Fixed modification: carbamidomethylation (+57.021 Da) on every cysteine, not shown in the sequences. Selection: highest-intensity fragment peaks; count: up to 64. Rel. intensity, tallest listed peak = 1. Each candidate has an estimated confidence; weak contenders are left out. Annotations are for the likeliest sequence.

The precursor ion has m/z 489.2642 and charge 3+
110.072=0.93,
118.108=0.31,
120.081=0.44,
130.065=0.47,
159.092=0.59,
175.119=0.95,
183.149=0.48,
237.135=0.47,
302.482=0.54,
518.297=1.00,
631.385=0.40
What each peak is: 175.12 (y1 +R), 518.30 (y4 +LTE), 631.39 (y5 +L), 237.14 (b2 +VH), 110.07 (H immonium), 159.09 (W immonium)
Peptide call: VHIDSWPLLTER, probability 90%
PTMs: none
Elemental formula: C67H104N18O19
Theoretical neutral mass: 1464.7725 Da
Precursor error: -1.2 ppm
Intensity explained: 66%
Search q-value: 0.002
Precursor neutral mass: 1464.771 Da

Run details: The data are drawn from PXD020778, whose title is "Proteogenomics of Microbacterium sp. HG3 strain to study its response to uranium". This sample is of Microbacterium sp. origin. The proteins underwent trypsin digestion. Instrument: Q Exactive HF.